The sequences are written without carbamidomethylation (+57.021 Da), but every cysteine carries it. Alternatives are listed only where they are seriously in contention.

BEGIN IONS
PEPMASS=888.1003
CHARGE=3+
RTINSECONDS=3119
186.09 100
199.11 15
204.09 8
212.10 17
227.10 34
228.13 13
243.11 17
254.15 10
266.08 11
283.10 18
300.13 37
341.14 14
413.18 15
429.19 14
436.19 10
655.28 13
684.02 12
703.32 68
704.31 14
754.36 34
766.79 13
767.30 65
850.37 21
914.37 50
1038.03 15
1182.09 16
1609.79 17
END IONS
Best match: NANPEWNQVVNLQIKFPSM[Oxidation]CEK (90%)
Modifications: oxidation on M19 | Elemental formula: C116H180N32O36S2 | Theoretical neutral mass: 2661.2679 Da | Precursor mass error: +4.2 ppm | Explained intensity: 73% | From protein: Myoferlin (Myof, Q69ZN7) | Organism: Mus musculus | Order not shown by the fragments: N1-A2, P4-K15, P17-M19, C20-K22
Interpreted peaks:
- 186.09: b2
- 199.11: int. PE-28
- 212.10: int. NP
- 227.10: int. PE
- 228.13: int. QV
- 243.11: int. NQ
- 283.10: b3-17
- 300.13: b3
- 341.14: int. NPE
- 413.18: int. PEW
- 429.19: int. WNQ
- 436.19: y3
- 754.36: int. PEWNQV
- 767.30: y6
- 850.37: y7-64
- 914.37: y7
- 1182.09: y19^2+

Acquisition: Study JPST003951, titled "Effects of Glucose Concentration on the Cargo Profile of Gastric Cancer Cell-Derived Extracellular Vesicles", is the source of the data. In terms of species, the sample is from Mus musculus. Recorded for this sample: strain: GAN-KP gastric cancer cells; material: extracellular vesicles from conditioned medium. The proteins underwent trypsin digestion. The instrument was Q Exactive.